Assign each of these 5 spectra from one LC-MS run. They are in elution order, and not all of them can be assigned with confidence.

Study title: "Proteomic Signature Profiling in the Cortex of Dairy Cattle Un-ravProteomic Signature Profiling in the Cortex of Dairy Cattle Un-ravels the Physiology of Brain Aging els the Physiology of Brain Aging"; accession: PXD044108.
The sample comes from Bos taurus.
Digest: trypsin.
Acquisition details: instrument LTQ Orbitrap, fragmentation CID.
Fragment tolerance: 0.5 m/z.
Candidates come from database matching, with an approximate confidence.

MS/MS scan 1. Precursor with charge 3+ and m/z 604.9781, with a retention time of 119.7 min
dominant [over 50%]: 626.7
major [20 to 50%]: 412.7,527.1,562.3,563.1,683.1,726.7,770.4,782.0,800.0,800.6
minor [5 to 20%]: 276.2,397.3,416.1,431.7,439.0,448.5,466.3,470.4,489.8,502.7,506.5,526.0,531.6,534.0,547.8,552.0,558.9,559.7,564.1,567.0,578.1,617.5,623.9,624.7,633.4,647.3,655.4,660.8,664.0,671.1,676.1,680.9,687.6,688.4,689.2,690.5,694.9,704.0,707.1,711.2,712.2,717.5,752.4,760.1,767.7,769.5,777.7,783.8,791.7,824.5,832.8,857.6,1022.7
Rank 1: VDFSLAGALN[Deamidated]SGFKETR
P(correct): 0.90
Cleavages seen: 11 of 16
Fragment annotation:
mz,ion
626.7,y12++
726.7,y14++
800.0,y15++
683.1,y13++
562.3,b5+ or y10++
527.1,y9++
412.7,y7++
470.4,y8++
824.5,y7+
857.6,y16++
276.2,y2+
534.0,y15+++
717.5,y14-H2O++
617.5,y12-H2O++
769.5,b15++
690.5,b7+
633.4,b6+

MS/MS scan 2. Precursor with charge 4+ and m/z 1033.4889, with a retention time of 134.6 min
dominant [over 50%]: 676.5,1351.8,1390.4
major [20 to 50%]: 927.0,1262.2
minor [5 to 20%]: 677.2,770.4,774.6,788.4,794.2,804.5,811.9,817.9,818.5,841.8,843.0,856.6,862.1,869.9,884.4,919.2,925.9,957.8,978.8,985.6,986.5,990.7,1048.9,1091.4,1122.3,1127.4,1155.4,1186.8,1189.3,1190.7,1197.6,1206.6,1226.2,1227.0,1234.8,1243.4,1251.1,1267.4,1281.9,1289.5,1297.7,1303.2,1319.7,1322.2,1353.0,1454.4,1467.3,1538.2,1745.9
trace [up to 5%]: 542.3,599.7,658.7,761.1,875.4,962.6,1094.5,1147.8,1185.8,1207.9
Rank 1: RVDIDEFDENKFVDEQEEAAAAAGEPGPDPSEVDGLLR picked at isotope +1
P(correct): 0.50
Close rivals: RVDIDEFDEN[Deamidated]KFVDEQEEAAAAAGEPGPDPSEVDGLLR (0.35)
The extra dalton could be deamidation or an isotope peak.
Fragment annotation (first sequence):
mz,ion
676.5,y13++
1390.4,b25++
1351.8,y13+
1226.2,b21++
862.1,b14++
1353.0,y13+ iso1
990.7,b8+ or b16++
841.8,b22+++
1281.9,b36+++
817.9,b21+++
985.6,y9+
1190.7,b20++
978.8,b27+++
1197.6,y11+
804.5,b13++
986.5,y9+ iso1
1467.3,b27++
1155.4,b19++
962.6,a8+
875.4,b7+

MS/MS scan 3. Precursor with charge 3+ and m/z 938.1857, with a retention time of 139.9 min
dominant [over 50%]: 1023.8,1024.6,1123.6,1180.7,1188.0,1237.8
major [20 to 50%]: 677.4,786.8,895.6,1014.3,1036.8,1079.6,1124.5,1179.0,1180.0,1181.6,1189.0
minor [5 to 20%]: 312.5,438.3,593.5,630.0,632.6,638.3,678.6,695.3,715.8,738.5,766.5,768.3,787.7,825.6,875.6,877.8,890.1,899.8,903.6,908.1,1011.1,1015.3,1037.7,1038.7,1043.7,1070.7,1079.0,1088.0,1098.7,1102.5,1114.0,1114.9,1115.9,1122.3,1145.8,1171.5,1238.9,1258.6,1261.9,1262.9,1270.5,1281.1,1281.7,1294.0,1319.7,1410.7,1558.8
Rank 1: AGPLVEAQPN[Deamidated]VDKLVEDHLAVQSLIR
P(correct): 0.55
Close rivals: AGPLVEAQ[Deamidated]PNVDKLVEDHLAVQSLIR (0.15)
Localization is not certain.
Fragment annotation (first sequence):
mz,ion
1123.6,y20++
1237.8,y22++
786.8,y7+
895.6,y24+++
1014.3,b19++
1036.8,y9+
1114.9,y20-H2O++
899.8,y8+
1281.1,y11+
1262.9,y11-H2O+
787.7,y7+ iso1
766.5,b8+
1037.7,y9+ iso1
715.8,y6+
1319.7,b25++

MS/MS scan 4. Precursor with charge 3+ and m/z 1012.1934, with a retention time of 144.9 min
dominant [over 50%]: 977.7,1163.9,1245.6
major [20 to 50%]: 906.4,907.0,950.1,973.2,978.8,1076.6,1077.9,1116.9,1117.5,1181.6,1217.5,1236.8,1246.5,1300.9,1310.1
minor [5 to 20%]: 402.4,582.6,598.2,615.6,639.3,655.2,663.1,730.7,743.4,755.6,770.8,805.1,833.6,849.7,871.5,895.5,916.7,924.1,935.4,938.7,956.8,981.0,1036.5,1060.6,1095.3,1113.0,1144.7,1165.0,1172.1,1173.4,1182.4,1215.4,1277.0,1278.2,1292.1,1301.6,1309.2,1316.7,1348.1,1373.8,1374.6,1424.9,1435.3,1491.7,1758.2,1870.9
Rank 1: SVTEQGAELSN[Deamidated]EERNLLSVAYKNVVGAR
P(correct): 0.85
Cleavages seen: 15 of 27
Fragment annotation:
mz,ion
1245.6,y23++
1163.9,y11+
977.7,y9+
1181.6,y21++
1116.9,y20++
1300.9,y24-H2O++
906.4,y8+
1236.8,y23-H2O++
1076.6,y10+
978.8,y9+ iso1
1217.5,y22++
1310.1,y24++
916.7,y25+++
615.6,y6+
598.2,y6-NH3+
743.4,y7+
1165.0,y11+ iso1
1424.9,y26++
582.6,y11++
1060.6,y19++
655.2,b7-H2O+
402.4,y4+

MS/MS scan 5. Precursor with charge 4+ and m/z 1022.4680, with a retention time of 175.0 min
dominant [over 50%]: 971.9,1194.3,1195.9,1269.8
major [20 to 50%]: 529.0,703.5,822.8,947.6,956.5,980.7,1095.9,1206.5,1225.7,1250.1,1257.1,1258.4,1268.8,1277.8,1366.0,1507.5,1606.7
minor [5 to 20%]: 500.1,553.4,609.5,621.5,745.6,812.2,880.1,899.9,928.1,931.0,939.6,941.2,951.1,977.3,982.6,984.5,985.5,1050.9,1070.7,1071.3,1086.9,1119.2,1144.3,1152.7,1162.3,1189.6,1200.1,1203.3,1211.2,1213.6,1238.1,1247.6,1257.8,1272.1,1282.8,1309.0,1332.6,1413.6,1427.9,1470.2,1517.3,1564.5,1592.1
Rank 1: SLGQN[Deamidated]PTEAELQDM[Oxidation]INEVDADGNGTIDFPEFLTMMAR
P(correct): 0.10
Close rivals: SLGQNPTEAELQ[Deamidated]DM[Oxidation]INEVDADGNGTIDFPEFLTMMAR (0.10); SLGQNPTEAELQDM[Oxidation]IN[Deamidated]EVDADGNGTIDFPEFLTMMAR (0.05); SLGQNPTEAELQDM[Oxidation]INEVDADGN[Deamidated]GTIDFPEFLTMMAR (0.05)
Localization is not certain.
Fragment annotation (first sequence):
mz,ion
1269.8,b12+ or y23-H2O++
822.8,b15++
1366.0,b26++
1309.0,b25++
1050.9,y19++
609.5,y5+
1086.9,b20++